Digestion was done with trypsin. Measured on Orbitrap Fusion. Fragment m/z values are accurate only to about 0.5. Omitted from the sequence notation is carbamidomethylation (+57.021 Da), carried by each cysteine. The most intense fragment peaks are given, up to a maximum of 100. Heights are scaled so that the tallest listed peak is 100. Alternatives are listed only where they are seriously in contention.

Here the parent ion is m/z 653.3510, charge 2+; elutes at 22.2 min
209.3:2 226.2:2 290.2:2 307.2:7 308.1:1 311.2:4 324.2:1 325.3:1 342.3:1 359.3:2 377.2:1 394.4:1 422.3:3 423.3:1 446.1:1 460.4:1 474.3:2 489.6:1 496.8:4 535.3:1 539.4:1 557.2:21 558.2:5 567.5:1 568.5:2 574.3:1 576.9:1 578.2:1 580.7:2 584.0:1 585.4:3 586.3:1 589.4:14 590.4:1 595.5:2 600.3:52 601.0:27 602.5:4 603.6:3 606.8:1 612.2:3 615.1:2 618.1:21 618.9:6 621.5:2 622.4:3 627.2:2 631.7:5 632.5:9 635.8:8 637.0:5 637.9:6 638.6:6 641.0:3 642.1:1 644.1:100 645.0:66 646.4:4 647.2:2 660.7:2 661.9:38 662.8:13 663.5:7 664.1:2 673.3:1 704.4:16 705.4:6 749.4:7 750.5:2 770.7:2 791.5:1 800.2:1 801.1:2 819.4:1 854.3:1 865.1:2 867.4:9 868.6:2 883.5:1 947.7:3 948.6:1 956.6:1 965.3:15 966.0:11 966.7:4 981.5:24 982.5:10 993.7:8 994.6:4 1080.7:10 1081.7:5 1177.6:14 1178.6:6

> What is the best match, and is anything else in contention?
KPVNYFPTPSR (0.99)

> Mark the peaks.
| m/z | ion |
|---|---|
| 307.2 | b3-H2O+ |
| 422.3 | b4-NH3+ |
| 423.3 | b4-NH3+ 13C |
| 557.2 | y5+ |
| 558.2 | y5+ 13C |
| 585.4 | b5-NH3+ |
| 586.3 | b5-NH3+ 13C |
| 589.4 | y10++ |
| 602.5 | b5+ |
| 644.1 | precursor-H2O++ |
| 704.4 | y6+ |
| 705.4 | y6+ 13C |
| 749.4 | b6+ |
| 750.5 | b6+ 13C |
| 867.4 | y7+ |
| 868.6 | y7+ 13C |
| 981.5 | y8+ |
| 982.5 | y8+ 13C |
| 1080.7 | y9+ |
| 1081.7 | y9+ 13C |
| 1177.6 | y10+ |
| 1178.6 | y10+ 13C |

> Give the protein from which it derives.
Acetolactate synthase (B2M23_20170, A0AAC9W527), residues 184 to 194 (not unique: other genes encoding it, 2).

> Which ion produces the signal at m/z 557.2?
The m/z 557.2 peak is y5+, meaning the last 5 residues (PTPSR), charge 1+.

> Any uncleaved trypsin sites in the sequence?
Zero missed sites.